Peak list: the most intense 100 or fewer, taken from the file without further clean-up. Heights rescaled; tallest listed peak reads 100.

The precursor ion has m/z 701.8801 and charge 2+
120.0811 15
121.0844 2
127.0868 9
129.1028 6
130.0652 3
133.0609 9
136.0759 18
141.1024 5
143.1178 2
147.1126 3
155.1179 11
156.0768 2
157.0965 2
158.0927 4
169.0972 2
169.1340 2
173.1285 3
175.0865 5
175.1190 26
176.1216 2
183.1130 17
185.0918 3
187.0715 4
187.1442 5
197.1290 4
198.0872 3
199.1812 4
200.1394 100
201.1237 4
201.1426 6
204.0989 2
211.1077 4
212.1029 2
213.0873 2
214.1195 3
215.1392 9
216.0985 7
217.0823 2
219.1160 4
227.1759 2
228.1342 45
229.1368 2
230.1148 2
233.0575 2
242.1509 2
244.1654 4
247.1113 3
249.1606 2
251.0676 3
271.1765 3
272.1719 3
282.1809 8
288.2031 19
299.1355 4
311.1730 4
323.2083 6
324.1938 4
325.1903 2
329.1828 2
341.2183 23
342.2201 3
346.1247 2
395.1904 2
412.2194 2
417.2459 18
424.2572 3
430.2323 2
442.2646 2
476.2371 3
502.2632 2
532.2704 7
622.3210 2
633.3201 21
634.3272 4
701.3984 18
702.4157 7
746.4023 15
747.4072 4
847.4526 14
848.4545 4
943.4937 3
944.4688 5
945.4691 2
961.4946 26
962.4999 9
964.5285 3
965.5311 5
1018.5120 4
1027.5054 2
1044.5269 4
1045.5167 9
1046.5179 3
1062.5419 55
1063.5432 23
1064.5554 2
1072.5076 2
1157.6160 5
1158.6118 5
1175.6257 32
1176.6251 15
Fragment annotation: 175.1190 [y1+] | 288.2031 [y2+] | 417.2459 [y3+] | 532.2704 [y4+] | 633.3201 [y5+] | 746.4023 [y6+] | 847.4526 [y7+] | 961.4946 [y8+] | 1062.5419 [y9+] | 1175.6257 [y10+] | 228.1342 [b2+] | 341.2183 [b3+] | 442.2646 [b4+] | 158.0927 [y1-NH3+] | 271.1765 [y2-NH3+] | 944.4688 [y8-NH3+] | 1044.5269 [y9-H2O+] | 1045.5167 [y9-NH3+] | 1157.6160 [y10-H2O+] | 211.1077 [b2-NH3+] | 323.2083 [b3-H2O+] | 324.1938 [b3-NH3+] | 424.2572 [b4-H2O+] | 200.1394 [a2+] | 187.1442 [LT-CO internal] | 197.1290 [LT-H2O internal] | 198.0872 [TN-H2O internal] | 199.1812 [LL-CO internal] | 215.1392 [LT internal] | 216.0985 [TN internal] | 217.0823 [TD internal] | 227.1759 [LL internal] | 311.1730 [LTN-H2O internal] | 329.1828 [LTN internal] | 346.1247 [TDE internal] | 430.2323 [LTNT internal] | 176.1216 [y1+ 13C] | 201.1426 [a2+ 13C] | 229.1368 [b2+ 13C] | 342.2201 [b3+ 13C] | 634.3272 [y5+ 13C] | 747.4072 [y6+ 13C] | 848.4545 [y7+ 13C] | 945.4691 [y8-NH3+ 13C] | 962.4999 [y8+ 13C] | 1046.5179 [y9-NH3+ 13C] | 1063.5432 [y9+ 13C] | 1064.5554 [y9+ 13C2] | 1158.6118 [y10-H2O+ 13C] | 1176.6251 [y10+ 13C]
Best match: NLLTNTITDELR (0.99)
Theoretical neutral mass: 1401.7464 Da
Protein: Alkaline phosphatase family protein (pafA, A0A918PQG9)
Measured neutral mass: 1401.746 Da
Order taken from the database: N1-L2

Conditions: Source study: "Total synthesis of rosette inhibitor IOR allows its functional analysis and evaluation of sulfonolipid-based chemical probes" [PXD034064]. Enzyme: trypsin.